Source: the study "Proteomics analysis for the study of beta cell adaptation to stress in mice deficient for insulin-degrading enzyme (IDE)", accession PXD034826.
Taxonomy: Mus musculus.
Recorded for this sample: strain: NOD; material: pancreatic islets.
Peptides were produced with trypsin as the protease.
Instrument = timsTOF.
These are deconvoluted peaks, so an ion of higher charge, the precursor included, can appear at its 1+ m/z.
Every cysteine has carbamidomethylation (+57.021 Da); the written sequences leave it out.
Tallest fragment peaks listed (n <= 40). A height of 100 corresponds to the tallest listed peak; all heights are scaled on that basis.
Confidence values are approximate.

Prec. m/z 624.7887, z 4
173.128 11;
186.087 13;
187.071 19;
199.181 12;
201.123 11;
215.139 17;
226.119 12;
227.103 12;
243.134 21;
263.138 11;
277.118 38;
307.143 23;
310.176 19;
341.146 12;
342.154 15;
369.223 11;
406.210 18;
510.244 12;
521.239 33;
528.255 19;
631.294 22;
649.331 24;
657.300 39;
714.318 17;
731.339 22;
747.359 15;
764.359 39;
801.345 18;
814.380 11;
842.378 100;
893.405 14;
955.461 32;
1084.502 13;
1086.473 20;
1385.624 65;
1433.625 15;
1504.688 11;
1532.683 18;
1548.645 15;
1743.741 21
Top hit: DAIPENLPPLTADFAEDKDVCK with a potassium ion in place of a proton (+37.956 Da) (unlocalised)
Match probability: 40%
Assigned peaks:
1385.624	b13
764.359	y6
521.239	y4
649.331	y5
307.143	y2
187.071	b2
1532.683	b14
406.210	y3
747.359	y13-H2O 2+
893.405	y7